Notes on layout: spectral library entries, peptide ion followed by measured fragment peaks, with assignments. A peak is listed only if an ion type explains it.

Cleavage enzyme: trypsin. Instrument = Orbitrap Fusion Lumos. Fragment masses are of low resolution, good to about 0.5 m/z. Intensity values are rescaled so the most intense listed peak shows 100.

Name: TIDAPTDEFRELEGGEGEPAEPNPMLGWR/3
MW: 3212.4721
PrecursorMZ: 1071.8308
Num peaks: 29
187.14 19 a2
215.18 6 b2
330.27 16 b3
418.30 5 y3
531.35 5 y4
634.58 17 y11++
759.45 19 y6
873.52 5 y7
970.56 87 y8
1099.64 19 y9
1112.66 8 y20++
1170.63 13 y10
1250.80 19 y22++
1267.66 94 y11
1275.60 6 b11
1308.21 8 y23++
1358.92 13 y24++
1360.78 8 a12
1407.48 100 y25++
1442.96 37 y26++
1453.79 15 y13
1491.33 14 y27-H2O++
1500.43 67 y27++
1517.75 18 b13
1696.84 8 y16
1732.84 11 a16
1760.85 6 b16
1918.90 9 a18
1946.93 36 b18
Confidence: 0.99

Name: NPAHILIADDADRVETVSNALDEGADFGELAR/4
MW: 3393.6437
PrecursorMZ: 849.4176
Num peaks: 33
359.37 10 y3
402.29 17 b4-H2O
420.30 11 b4
488.33 8 y4
533.34 14 b5
545.33 27 y5
646.43 17 b6
692.45 41 y6
702.13 46 b13++ or b20+++
751.48 15 b14++
759.44 17 b7
807.48 55 y7
816.19 37 b15++
830.53 10 b8
866.69 54 b16++
878.48 26 y8
907.28 39 b17-H2O++
915.95 23 b17++
935.56 80 y9
950.79 38 b27+++ or b18-H2O++
959.73 35 b18++
1007.79 31 b19-H2O++
1016.80 56 b19++
1038.27 14 y29+++
1046.63 12 y10-H2O
1052.31 100 b20++
1064.54 38 y10
1099.76 9 b21-H2O++
1108.70 30 b21++
1161.65 9 y11-H2O
1166.34 22 b22++
1179.58 83 y11
1292.65 20 y12
Confidence: 0.99

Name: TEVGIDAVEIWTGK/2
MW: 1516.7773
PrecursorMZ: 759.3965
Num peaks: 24
203.51 16 a2
231.44 43 b2
305.47 12 y3
330.40 9 b3
369.37 6 b4-H2O
387.41 16 b4
472.43 10 a5
482.42 5 b5-H2O
491.52 38 y4
500.39 7 b5
604.55 18 y5
644.57 6 y12++
668.44 6 b7-H2O
733.56 29 y6
815.52 6 y7-NH3
832.62 36 y7
903.61 32 y8
1000.60 6 y9-H2O
1018.65 96 y9
1131.68 22 y10
1170.68 6 y11-H2O
1188.70 100 y11
1195.65 11 b11-H2O
1287.79 47 y12
Confidence: 0.99